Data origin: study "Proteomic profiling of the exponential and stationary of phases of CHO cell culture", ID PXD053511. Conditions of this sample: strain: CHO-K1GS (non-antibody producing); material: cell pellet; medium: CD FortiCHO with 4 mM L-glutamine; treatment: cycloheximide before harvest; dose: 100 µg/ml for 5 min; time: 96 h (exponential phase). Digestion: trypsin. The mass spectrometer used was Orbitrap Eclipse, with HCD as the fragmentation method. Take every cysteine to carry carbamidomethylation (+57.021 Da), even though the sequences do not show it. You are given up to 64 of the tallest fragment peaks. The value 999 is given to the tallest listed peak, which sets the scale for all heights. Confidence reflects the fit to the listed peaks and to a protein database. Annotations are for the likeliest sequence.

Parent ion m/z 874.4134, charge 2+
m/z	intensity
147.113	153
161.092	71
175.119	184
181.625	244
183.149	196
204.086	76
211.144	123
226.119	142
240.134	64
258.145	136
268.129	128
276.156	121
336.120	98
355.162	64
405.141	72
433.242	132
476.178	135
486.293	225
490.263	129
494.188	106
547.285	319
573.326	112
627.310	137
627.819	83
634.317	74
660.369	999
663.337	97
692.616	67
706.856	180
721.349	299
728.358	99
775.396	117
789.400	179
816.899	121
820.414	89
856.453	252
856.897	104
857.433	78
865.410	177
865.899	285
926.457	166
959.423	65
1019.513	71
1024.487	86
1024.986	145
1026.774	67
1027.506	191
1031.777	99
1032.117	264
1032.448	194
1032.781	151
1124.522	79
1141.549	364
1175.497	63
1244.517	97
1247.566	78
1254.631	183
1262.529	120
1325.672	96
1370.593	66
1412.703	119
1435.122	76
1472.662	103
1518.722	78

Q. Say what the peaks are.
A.
y1 147.113
internal PL-28 183.149
internal PL 211.144
y2-18 258.145
y2 276.156
b3 336.120
b4-18 405.141
b5-18 476.178
y4 486.293
b5 494.188
y5 573.326
y11^2+ 627.819
y12^2+ 663.337
y13^2+ 706.856
y7 789.400
y15^2+ 816.899
prec-18^2+ 865.410
prec-17^2+ 865.899
y8 926.457
b9 959.423
y9 1027.506
y10-17 1124.522
y10 1141.549
b11 1175.497
b12-18 1244.517
y11 1254.631
b12 1262.529
y12 1325.672
y13 1412.703
b14 1472.662

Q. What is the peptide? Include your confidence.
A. DGYSALNTHSESPLEK (confidence 0.99)
Looks chimeric with: STPLPQEDMSENDPTHGHPQSADAQVSSSEGVR, 4+, precursor 873.39. Ions: y1 175.119, y5 547.285, y6 634.317, y7 721.349, y8 820.414, y10 1019.513